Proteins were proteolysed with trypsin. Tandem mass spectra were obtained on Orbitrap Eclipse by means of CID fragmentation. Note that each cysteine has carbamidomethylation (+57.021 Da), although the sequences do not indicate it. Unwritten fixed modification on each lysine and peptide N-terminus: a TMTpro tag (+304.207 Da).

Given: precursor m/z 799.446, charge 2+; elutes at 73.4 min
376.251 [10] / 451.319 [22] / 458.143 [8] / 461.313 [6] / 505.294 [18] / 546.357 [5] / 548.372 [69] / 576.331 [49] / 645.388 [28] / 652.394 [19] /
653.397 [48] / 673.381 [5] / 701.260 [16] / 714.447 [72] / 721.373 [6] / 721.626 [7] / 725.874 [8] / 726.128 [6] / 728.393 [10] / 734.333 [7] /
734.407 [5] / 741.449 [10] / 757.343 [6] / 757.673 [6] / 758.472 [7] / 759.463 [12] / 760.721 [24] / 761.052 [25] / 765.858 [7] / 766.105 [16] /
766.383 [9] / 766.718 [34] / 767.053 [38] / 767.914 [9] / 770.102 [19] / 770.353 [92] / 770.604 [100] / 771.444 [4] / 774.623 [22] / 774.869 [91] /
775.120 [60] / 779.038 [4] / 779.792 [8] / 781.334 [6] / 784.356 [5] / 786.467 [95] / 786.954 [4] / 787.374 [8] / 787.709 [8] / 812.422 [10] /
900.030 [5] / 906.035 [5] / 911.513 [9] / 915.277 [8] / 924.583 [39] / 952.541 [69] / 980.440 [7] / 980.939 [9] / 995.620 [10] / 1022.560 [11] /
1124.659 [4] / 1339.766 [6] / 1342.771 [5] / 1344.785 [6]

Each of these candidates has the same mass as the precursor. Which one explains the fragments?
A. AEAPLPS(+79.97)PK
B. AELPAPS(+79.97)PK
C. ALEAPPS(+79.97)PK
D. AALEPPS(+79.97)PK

A, i.e. AEAPLPS(+79.97)PK. b and y ions that find a matching peak: 9 for A, 6 for B, 5 for C and 5 for D.

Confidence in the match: 99%
Assignments: 376.251 -> b1+ | 451.319 -> y1+ | 505.294 -> b2+ | 548.372 -> y2+ | 576.331 -> b3+ | 645.388 -> a4+ | 673.381 -> b4+ | 714.447 -> y4-H3PO4+ | 758.472 -> a5+ | 786.467 -> b5+ | 812.422 -> y4+ | 924.583 -> y6-H3PO4+ | 952.541 -> b7-H3PO4+ | 995.620 -> y7-H3PO4+ | 1022.560 -> y6+ | 1124.659 -> y8-H3PO4+